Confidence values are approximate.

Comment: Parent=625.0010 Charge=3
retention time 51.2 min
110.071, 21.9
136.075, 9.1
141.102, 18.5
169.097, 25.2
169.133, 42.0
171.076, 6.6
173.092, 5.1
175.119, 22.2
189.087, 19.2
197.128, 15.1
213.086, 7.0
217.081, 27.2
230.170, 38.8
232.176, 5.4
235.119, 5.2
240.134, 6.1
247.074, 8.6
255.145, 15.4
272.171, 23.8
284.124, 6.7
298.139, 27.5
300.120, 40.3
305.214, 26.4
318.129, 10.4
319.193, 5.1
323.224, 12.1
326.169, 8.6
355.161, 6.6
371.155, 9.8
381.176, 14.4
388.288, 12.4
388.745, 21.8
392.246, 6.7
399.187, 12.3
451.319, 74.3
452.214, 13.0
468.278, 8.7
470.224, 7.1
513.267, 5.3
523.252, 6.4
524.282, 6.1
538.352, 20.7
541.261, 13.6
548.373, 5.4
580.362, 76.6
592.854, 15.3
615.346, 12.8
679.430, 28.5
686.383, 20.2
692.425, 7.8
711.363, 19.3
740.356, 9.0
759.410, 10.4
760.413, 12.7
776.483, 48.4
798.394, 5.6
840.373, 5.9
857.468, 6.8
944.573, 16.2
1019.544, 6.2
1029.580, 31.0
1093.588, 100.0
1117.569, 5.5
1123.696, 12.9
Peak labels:
y1 +K[TMTpro]: 451.32
y2 +E: 580.36
y3 +V: 679.43
y4 +P: 776.48
y4++: 388.75
y6 +PA: 944.57
b2 +SE: 217.08
b3 +T: 318.13
b3-H2O: 300.12
b4-H2O: 371.16
b9-H2O: 840.37
a2: 189.09
int APA: 240.13
int PAE: 298.14
int PVE: 326.17
int ETAP: 399.19
int PAETA: 470.22
int PAETAA: 541.26
tag ion: 305.21
ID: SETAPAETAAPAPVEK[TMTpro]
Chance of being right: 0.90
Formula: C75[13C]7H134N18[15N]2O29
Theoretical neutral mass: 1871.9801 Da
Intensity explained: 42%
Cleavages seen: 7 of 15
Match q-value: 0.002
Neutral mass: 1871.981 Da

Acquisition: The specimen is from Mus musculus. Sample details: material: chondrocytes; extract: total protein (unenriched); fraction: 06. Protease for the digest: trypsin. The data come from Orbitrap Fusion Lumos.